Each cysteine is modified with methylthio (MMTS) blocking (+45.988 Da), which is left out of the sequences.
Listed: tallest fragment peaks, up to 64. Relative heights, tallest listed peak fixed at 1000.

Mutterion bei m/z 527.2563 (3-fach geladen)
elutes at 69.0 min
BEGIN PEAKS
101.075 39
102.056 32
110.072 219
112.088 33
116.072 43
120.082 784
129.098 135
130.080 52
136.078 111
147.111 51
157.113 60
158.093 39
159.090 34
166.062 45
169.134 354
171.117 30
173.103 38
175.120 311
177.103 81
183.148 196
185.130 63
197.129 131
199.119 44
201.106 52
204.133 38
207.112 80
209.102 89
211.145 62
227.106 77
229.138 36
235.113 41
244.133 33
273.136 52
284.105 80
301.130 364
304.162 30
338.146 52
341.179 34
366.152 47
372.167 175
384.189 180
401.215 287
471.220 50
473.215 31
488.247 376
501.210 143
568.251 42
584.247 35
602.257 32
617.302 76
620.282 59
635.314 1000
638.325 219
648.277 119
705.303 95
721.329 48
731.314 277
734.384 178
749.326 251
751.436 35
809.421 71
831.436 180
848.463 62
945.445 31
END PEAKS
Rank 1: YHAEFTPVFSPER, confident
Elemental formula: C74H102N18O21 | Matched intensity: 74% | Cleavages seen: 11 of 12 | Precursor neutral mass: 1578.747 Da
Marked peaks:
BEGIN PEAKS
101.075 39 unknown
102.056 32 immonium E
110.072 219 immonium H
112.088 33 immonium R-NH3
116.072 43 unknown
120.082 784 immonium F
129.098 135 unknown
130.080 52 unknown
136.078 111 immonium Y
147.111 51 unknown
157.113 60 unknown
158.093 39 y1-NH3
159.090 34 unknown
166.062 45 unknown
169.134 354 internal PV-CO
171.117 30 unknown
173.103 38 unknown
175.120 311 y1
177.103 81 unknown
183.148 196 unknown
185.130 63 unknown
197.129 131 internal PV
199.119 44 unknown
201.106 52 unknown
204.133 38 unknown
207.112 80 unknown
209.102 89 internal HA
211.145 62 unknown
227.106 77 unknown
229.138 36 unknown
235.113 41 unknown
244.133 33 unknown
273.136 52 a2
284.105 80 unknown
301.130 364 b2
304.162 30 y2
338.146 52 internal HAE
341.179 34 unknown
366.152 47 unknown
372.167 175 b3
384.189 180 y3-NH3
401.215 287 y3
471.220 50 y4-NH3
473.215 31 a4
488.247 376 y4
501.210 143 b4
568.251 42 unknown
584.247 35 unknown
602.257 32 unknown
617.302 76 y5-H2O
620.282 59 a5
635.314 1000 y5
638.325 219 unknown
648.277 119 b5
705.303 95 unknown
721.329 48 a6
731.314 277 b6-H2O
734.384 178 y6
749.326 251 b6
751.436 35 unknown
809.421 71 unknown
831.436 180 y7
848.463 62 unknown
945.445 31 b8
END PEAKS

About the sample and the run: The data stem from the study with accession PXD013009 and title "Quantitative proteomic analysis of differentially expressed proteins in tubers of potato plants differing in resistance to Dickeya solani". Biological source: Solanum tuberosum. Conditions of this sample: material: tuber tissue. The protease used was trypsin. For these measurements the instrument was Q Exactive.